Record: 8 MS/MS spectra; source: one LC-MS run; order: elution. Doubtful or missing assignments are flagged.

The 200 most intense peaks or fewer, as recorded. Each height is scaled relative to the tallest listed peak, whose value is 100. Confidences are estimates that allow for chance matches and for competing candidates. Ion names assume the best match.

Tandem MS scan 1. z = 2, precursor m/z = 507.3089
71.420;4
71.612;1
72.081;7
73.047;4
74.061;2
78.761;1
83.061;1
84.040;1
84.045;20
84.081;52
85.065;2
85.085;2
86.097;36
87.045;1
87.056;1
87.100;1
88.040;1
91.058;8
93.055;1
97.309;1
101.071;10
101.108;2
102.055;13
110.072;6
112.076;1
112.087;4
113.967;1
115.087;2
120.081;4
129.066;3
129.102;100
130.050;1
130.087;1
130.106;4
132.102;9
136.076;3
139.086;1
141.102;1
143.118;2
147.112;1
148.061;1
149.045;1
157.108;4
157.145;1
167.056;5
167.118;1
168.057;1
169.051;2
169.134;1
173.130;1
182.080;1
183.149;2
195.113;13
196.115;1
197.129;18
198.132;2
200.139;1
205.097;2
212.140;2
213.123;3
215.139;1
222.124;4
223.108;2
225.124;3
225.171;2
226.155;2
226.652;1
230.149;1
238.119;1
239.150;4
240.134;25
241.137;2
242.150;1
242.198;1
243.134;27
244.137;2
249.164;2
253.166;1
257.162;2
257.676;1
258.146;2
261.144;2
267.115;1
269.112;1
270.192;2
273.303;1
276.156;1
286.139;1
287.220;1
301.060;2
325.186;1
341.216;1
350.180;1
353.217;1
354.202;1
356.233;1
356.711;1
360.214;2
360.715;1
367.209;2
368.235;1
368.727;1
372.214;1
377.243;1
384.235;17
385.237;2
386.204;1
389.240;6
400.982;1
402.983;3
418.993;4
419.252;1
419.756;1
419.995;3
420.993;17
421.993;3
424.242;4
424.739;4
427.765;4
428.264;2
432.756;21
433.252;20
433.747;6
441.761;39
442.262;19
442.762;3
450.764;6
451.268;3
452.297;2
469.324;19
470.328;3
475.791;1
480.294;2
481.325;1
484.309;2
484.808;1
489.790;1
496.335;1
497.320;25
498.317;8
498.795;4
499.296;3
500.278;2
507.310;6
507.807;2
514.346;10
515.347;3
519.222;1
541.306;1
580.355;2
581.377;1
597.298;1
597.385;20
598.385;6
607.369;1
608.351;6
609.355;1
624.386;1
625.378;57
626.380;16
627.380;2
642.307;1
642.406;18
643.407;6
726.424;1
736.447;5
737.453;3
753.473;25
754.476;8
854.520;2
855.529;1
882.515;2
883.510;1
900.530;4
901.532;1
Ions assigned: y(1) +I = 132.10 | y(2) +E = 261.14 | y(3) +K = 389.24 | b(2) +RI = 270.19 | b(3) +N = 384.24 | b(4) +L = 497.32 | b(4)^2 = 249.16 | b(5) +Q = 625.38 | b(6) +K = 753.47 | b(6)^2 = 377.24 | b(7) +E = 882.52 | b(7)^2 = 441.76 | y(2)-H2O = 243.13 | y(3)-NH3 = 372.21 | b(2)-NH3 = 253.17 | b(3)-NH3 = 367.21 | b(4)-NH3 = 480.29 | b(5)-H2O = 607.37 | b(5)-NH3 = 608.35 | b(6)-NH3 = 736.45 | b(6)-H2O^2 = 368.24 | b(6)-NH3^2 = 368.73 | b(7)-H2O^2 = 432.76 | b(7)-NH3^2 = 433.25 | a(2) = 242.20 | a(4) = 469.32 | a(5) = 597.39 | a(7) = 854.52 | p-NH3^2 = 498.80 | p^2 = 507.31 | int. INL = 341.22 | int. QKE = 386.20 | immonium E-H2O = 84.05 | immonium K-NH3 = 84.08 | immonium L/I = 86.10 | immonium N = 87.06 | immonium Q = 101.07 | immonium K = 101.11 | immonium E = 102.06 | immonium R-NH3 = 112.09 | immonium K-NH3+i = 85.09 | immonium L/I+i = 87.10 | y(2)-H2O+i = 244.14 | b(3)+i = 385.24 | b(7)^2+i = 442.26 | b(7)^2+2i = 442.76 | a(4)+i = 470.33 | p-NH3^2+i = 499.30 | p^2+i = 507.81 | a(5)+i = 598.39 | b(5)-NH3+i = 609.36 | b(5)+i = 626.38 | b(5)+2i = 627.38 | b(6)-NH3+i = 737.45 | b(6)+i = 754.48 | a(7)+i = 855.53 | b(7)+i = 883.51
Peptide matches:
- RINLQKEI: highly likely
Error: +0.3 ppm | Protein's organism: Homo sapiens | Neutral mass: 1012.603 Da | Residues whose order the peaks leave open: R1-I2

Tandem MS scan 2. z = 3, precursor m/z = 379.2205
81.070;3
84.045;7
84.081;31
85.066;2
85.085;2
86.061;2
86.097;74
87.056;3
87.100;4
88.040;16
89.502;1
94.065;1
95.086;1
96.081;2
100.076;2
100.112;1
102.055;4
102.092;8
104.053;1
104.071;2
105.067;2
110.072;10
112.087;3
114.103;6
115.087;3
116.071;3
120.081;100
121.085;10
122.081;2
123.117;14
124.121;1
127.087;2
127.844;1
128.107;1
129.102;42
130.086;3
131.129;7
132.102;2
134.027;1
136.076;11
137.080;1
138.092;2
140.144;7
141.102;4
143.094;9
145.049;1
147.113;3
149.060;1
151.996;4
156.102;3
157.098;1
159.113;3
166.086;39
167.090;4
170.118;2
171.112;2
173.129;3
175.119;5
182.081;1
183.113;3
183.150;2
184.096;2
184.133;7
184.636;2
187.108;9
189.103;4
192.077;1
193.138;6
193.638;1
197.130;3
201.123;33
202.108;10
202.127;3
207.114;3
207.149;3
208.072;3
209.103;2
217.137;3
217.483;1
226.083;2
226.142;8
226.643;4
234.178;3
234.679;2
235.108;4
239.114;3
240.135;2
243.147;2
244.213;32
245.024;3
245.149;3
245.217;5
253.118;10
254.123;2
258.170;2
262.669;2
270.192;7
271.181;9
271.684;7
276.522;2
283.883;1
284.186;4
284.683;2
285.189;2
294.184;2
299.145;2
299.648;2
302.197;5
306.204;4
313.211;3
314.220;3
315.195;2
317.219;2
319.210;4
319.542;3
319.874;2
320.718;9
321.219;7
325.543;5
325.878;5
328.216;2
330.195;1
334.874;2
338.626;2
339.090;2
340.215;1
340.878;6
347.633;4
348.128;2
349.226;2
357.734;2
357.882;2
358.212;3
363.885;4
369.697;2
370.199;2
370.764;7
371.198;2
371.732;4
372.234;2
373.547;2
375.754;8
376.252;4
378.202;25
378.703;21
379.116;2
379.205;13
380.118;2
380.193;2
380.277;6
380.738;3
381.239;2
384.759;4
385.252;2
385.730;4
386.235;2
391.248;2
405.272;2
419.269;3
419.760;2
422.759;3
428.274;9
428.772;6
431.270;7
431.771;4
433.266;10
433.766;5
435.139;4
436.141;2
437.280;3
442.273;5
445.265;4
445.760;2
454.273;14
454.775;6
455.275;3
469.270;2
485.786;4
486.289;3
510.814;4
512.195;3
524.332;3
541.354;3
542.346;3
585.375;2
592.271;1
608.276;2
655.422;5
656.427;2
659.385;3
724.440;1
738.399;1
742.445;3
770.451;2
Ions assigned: y(1) +F = 166.09 | y(2) +S = 253.12 | b(2)^2 +KK = 129.10 | b(5) +LER = 655.42 | b(5)^2 = 328.22 | b(6) +D = 770.45 | b(6)^2 = 385.73 | b(7)^2 +L = 442.27 | b(8)^2 +S = 485.79 | y(2)-H2O = 235.11 | b(5)-H2O^2 = 319.21 | b(7)-H2O^2 = 433.27 | p-NH3^3 = 373.55 | immonium E-H2O = 84.05 | immonium K-NH3 = 84.08 | immonium L/I = 86.10 | immonium D = 88.04 | immonium E = 102.06 | immonium R-NH3 = 112.09 | immonium F = 120.08 | immonium K-NH3+i = 85.09 | immonium L/I+i = 87.10 | immonium F+i = 121.09 | y(1)+i = 167.09 | y(2)+i = 254.12 | b(6)^2+i = 386.24 | b(7)-H2O^2+i = 433.77 | b(8)^2+i = 486.29 | b(5)+i = 656.43
Peptide matches:
- KKLERDLSF: highly likely
Error: -0.0 ppm | Protein's organism: Homo sapiens | Neutral mass: 1134.640 Da | Residues whose order the peaks leave open: L3-R5

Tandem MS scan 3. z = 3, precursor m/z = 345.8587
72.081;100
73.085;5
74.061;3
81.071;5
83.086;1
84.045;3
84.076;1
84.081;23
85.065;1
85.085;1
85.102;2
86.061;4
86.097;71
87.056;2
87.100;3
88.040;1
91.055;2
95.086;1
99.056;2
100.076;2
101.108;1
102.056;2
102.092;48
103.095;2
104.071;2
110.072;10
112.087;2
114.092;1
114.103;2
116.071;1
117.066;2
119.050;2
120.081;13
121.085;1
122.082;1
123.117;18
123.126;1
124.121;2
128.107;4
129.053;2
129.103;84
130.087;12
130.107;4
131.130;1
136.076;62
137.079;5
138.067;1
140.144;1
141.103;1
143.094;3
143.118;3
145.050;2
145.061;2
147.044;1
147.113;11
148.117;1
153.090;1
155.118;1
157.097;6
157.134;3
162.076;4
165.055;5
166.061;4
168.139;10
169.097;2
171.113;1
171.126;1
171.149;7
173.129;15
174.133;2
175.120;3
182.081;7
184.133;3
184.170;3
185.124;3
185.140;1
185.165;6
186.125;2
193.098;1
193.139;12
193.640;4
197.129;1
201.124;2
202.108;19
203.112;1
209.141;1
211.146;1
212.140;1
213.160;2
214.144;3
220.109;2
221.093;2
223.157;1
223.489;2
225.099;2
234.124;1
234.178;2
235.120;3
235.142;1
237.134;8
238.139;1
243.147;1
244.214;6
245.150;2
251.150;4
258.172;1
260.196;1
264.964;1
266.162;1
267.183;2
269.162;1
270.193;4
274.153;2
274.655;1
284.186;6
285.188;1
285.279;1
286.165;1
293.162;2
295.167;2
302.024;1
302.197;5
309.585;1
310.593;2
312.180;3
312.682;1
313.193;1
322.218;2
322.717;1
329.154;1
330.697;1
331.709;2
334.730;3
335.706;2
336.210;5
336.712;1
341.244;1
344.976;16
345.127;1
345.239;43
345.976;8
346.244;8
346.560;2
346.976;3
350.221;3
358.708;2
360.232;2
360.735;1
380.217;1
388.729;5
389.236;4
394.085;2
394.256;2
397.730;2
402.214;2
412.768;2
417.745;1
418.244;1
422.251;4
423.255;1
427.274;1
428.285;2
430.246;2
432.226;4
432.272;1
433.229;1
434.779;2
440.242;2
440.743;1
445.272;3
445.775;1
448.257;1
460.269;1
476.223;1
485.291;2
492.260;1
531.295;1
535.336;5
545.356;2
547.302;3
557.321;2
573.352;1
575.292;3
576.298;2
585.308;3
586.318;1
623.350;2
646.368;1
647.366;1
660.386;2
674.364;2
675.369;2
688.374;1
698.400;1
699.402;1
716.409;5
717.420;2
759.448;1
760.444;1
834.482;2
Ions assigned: y(1) +Y = 182.08 | y(2) +L = 295.17 | y(3) +H = 432.23 | y(4) +V = 531.30 | y(6) +GK = 716.41 | y(6)^2 = 358.71 | y(7)^2 +Y = 440.24 | b(2) +GV = 157.10 | a(2) = 129.10 | int. GK = 186.13 | int. YG-CO = 193.10 | int. VH-CO = 209.14 | int. YG = 221.09 | int. HL-CO = 223.16 | int. VH = 237.13 | int. HL = 251.15 | int. VHL = 350.22 | int. GKVH = 422.25 | int. VYGK = 448.26 | immonium V = 72.08 | immonium K-NH3 = 84.08 | immonium L/I = 86.10 | immonium K = 101.11 | immonium H = 110.07 | immonium Y = 136.08 | immonium V+i = 73.09 | immonium K-NH3+i = 85.09 | immonium L/I+i = 87.10 | a(2)+i = 130.11 | immonium Y+i = 137.08 | int. VH+i = 238.14 | int. GKVH+i = 423.26 | y(3)+i = 433.23 | y(7)^2+i = 440.74
Peptide matches:
- GVYGKVHLY: more likely than not
Neutral mass: 1034.554 Da

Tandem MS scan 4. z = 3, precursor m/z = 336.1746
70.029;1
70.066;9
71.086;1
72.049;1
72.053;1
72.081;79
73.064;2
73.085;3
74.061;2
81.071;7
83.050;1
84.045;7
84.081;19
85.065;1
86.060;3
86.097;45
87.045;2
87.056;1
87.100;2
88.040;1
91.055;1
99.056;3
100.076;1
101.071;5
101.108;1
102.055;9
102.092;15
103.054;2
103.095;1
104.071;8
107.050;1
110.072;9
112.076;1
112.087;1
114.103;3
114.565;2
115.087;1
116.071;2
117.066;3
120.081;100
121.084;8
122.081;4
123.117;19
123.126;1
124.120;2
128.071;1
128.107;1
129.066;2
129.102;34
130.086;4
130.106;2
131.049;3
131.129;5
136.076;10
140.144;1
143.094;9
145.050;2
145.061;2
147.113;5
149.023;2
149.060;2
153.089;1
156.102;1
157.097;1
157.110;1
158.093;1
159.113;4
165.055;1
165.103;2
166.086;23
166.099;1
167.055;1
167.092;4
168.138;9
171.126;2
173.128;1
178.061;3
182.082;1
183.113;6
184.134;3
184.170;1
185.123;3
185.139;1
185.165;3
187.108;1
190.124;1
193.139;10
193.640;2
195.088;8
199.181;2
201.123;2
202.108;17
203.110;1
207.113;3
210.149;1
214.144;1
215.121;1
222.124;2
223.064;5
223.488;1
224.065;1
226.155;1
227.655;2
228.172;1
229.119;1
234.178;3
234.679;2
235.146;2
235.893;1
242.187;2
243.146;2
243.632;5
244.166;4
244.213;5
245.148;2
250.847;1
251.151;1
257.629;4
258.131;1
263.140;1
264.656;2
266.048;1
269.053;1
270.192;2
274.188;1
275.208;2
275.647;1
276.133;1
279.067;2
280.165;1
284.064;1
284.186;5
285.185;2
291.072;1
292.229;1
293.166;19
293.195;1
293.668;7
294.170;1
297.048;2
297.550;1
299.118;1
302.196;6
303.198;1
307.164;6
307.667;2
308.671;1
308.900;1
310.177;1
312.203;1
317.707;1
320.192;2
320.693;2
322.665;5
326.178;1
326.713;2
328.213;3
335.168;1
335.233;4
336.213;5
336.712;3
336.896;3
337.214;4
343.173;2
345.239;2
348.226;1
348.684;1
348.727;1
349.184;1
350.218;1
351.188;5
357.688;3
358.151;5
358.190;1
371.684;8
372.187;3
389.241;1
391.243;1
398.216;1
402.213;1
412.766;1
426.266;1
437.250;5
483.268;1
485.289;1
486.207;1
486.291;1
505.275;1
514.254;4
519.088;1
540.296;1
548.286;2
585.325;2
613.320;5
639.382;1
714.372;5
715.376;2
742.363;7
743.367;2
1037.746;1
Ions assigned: y(1) +F = 166.09 | b(2) +GH = 195.09 | b(3) +R = 351.19 | b(4) +Y = 514.25 | b(4)^2 = 257.63 | b(5) +V = 613.32 | b(5)^2 = 307.16 | b(6) +E = 742.36 | b(6)^2 = 371.68 | a(2) = 167.09 | a(5) = 585.33 | a(6) = 714.37 | int. RYVE = 548.29 | immonium V = 72.08 | immonium E-H2O = 84.05 | immonium E = 102.06 | immonium H = 110.07 | immonium R-NH3 = 112.09 | immonium F = 120.08 | immonium Y = 136.08 | immonium V+i = 73.09 | immonium F+i = 121.08 | b(4)^2+i = 258.13 | b(5)^2+i = 307.67 | b(6)^2+i = 372.19 | a(6)+i = 715.38 | b(6)+i = 743.37
Peptide matches:
- GHRYVEVF: almost certain
Error: -1.2 ppm | Neutral mass: 1005.502 Da | Residues whose order the peaks leave open: G1-H2

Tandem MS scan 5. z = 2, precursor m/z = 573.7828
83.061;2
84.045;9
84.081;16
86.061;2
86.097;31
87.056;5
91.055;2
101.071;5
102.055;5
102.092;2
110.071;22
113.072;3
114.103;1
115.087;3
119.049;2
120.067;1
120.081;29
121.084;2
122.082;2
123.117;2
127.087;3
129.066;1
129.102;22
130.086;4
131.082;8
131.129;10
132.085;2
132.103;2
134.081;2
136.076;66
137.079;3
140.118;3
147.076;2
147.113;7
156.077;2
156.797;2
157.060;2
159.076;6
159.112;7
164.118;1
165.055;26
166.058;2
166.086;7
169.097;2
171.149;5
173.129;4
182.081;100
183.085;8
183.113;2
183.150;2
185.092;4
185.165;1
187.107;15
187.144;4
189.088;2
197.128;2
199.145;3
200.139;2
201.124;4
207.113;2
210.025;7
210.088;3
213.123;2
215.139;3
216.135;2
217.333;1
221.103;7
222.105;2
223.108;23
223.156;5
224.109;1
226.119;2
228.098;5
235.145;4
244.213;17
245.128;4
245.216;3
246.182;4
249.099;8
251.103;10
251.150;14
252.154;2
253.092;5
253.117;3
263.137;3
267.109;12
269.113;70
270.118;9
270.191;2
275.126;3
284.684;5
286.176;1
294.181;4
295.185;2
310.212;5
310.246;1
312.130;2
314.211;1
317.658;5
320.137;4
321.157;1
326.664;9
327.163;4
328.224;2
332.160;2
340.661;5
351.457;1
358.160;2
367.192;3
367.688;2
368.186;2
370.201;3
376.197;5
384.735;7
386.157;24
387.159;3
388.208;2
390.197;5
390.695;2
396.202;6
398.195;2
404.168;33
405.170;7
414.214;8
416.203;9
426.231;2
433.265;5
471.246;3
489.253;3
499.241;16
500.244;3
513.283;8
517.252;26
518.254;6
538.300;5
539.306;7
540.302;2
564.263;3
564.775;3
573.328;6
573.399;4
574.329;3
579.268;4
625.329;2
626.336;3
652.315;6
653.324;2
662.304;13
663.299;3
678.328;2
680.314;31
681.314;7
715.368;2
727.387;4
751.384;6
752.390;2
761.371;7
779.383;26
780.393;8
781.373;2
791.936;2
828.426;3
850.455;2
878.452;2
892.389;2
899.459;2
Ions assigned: y(1) +Y = 182.08 | y(2) +S = 269.11 | y(3) +V = 368.19 | b(2) +EH = 267.11 | b(3) +H = 404.17 | b(4) +L = 517.25 | b(5) +Y = 680.31 | b(5)^2 = 340.66 | b(6) +V = 779.38 | b(6)^2 = 390.20 | b(7) +V = 878.45 | y(2)-H2O = 251.10 | b(2)-H2O = 249.10 | b(3)-H2O = 386.16 | b(4)-H2O = 499.24 | b(5)-H2O = 662.30 | b(6)-H2O = 761.37 | a(1) = 102.06 | a(4) = 489.25 | a(6) = 751.38 | a(7) = 850.46 | p-H2O^2 = 564.78 | int. VS-CO = 159.11 | int. VS-H2O = 169.10 | int. VV-CO = 171.15 | int. VS = 187.11 | int. VV = 199.15 | int. HL-CO = 223.16 | int. YV-CO = 235.15 | int. HL = 251.15 | int. YV = 263.14 | int. HH = 275.13 | int. VVS = 286.18 | int. HHL = 388.21 | int. HLY = 414.21 | int. HLYV = 513.28 | immonium E-H2O = 84.05 | immonium L/I = 86.10 | immonium H = 110.07 | immonium Y = 136.08 | immonium Y+i = 137.08 | y(1)+i = 183.09 | int. HL+i = 252.15 | y(2)+i = 270.12 | b(3)-H2O+i = 387.16 | b(3)+i = 405.17 | b(4)-H2O+i = 500.24 | b(4)+i = 518.25 | b(5)+i = 681.31 | a(6)+i = 752.39 | b(6)+i = 780.39
Peptide matches:
- EHHLYVVSY: almost certain
Error: +0.4 ppm | Neutral mass: 1145.551 Da | Residues whose order the peaks leave open: E1-H2

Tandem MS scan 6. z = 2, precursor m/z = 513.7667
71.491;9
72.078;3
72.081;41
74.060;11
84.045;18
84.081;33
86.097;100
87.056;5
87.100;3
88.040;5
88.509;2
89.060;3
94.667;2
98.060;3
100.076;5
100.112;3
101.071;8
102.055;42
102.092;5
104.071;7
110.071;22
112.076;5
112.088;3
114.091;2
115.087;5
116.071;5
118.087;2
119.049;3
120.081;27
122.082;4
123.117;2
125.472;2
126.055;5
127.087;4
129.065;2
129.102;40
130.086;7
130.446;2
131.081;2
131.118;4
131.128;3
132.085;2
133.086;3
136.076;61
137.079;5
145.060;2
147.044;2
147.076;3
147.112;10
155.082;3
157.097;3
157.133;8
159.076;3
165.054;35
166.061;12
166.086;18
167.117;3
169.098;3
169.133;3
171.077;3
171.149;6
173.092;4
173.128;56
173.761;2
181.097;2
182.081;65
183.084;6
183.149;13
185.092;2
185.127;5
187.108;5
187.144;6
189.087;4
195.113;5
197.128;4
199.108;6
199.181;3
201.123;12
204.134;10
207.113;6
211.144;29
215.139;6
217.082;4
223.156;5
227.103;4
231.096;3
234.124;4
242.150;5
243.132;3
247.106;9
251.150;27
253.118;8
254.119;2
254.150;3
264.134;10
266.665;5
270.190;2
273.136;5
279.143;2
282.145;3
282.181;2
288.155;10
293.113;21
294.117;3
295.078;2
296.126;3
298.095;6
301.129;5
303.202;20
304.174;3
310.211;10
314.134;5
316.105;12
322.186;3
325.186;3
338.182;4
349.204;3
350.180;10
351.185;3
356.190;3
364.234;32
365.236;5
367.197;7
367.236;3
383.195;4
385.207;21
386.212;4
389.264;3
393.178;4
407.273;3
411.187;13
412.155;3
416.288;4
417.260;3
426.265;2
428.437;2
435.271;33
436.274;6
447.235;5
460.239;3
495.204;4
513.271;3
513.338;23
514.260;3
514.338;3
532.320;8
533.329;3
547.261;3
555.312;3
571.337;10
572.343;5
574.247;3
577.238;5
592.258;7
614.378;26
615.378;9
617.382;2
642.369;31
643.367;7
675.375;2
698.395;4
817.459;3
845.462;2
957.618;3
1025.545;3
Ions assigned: y(1) +Y = 182.08 | y(4) +PSE = 495.20 | y(5) +P = 592.26 | b(2) +IH = 251.15 | b(3) +L = 364.23 | b(4) +A = 435.27 | b(5) +P = 532.32 | b(5)^2 = 266.67 | y(2)-H2O = 293.11 | y(5)-H2O = 574.25 | b(4)-H2O = 417.26 | b(7)-H2O = 698.40 | a(2) = 223.16 | a(4) = 407.27 | int. PPS-H2O = 264.13 | int. PPS = 282.15 | int. LAP = 282.18 | int. PSE-H2O = 296.13 | int. PSE = 314.13 | int. HLA = 322.19 | int. PPSE = 411.19 | immonium E-H2O = 84.05 | immonium L/I = 86.10 | immonium E = 102.06 | immonium H = 110.07 | immonium Y = 136.08 | immonium L/I+i = 87.10 | immonium Y+i = 137.08 | y(1)+i = 183.08 | y(2)-H2O+i = 294.12 | b(3)+i = 365.24 | b(4)+i = 436.27
Peptide matches:
- IHLAPPSEY: almost certain
Error: +0.6 ppm | Protein's organism: Homo sapiens | Neutral mass: 1025.519 Da | Residues whose order the peaks leave open: I1-H2, P6-E8

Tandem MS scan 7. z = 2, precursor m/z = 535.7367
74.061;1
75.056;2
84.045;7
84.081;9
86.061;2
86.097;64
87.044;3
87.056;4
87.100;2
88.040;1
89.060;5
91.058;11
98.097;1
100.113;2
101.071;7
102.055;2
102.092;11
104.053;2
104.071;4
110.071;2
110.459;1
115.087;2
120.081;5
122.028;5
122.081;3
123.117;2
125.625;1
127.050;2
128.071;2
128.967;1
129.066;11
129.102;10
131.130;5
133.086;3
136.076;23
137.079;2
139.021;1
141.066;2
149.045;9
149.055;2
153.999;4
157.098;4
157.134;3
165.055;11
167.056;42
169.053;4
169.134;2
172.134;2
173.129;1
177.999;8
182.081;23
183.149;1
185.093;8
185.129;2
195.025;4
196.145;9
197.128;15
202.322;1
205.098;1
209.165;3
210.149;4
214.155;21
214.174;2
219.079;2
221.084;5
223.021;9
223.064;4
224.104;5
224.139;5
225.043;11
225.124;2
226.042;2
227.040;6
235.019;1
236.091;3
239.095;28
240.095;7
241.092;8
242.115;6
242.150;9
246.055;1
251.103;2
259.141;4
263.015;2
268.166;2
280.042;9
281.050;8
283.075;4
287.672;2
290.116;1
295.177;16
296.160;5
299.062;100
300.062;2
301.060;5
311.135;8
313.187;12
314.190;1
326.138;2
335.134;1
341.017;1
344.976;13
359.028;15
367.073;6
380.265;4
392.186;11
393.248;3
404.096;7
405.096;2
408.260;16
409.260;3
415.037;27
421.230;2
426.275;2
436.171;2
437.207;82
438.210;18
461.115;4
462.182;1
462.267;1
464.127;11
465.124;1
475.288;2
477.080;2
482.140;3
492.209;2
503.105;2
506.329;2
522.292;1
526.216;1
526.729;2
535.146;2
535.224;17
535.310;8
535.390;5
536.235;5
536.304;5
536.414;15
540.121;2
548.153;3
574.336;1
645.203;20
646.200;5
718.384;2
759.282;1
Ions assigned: none made
Peptide matches: none found
Neutral mass: 1069.459 Da

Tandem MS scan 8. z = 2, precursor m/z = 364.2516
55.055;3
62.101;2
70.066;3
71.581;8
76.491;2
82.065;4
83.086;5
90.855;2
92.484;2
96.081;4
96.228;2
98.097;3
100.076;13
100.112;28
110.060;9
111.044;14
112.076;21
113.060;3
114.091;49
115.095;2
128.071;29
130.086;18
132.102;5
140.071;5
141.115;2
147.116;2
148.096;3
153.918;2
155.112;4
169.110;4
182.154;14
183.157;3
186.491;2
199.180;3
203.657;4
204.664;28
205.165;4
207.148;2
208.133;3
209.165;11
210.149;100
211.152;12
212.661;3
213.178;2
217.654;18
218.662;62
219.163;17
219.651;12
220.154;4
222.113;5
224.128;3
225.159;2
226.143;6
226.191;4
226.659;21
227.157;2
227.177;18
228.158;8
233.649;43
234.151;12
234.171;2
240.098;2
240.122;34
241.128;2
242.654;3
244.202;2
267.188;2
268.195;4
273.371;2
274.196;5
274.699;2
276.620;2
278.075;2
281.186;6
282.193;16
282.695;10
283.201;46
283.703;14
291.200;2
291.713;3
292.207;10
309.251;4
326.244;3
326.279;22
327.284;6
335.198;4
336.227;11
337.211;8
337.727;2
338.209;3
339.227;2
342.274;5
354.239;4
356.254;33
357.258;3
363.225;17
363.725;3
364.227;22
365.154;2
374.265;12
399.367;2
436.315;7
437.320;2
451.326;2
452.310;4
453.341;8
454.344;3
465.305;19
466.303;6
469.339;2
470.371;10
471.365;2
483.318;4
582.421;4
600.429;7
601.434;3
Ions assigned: none made
Peptide matches: none found
Neutral mass: 726.489 Da

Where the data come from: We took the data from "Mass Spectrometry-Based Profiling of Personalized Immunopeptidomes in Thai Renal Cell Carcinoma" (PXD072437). The sample originates from Homo sapiens. Experimental condition: material: kidney tumour tissue; clinical group: renal cell carcinoma; extract: HLA class I immunopeptides (W6/32 immunoprecipitation); fraction: 2. The peptides were analyzed without enzymatic digestion. Note that the instrument was Q Exactive HF.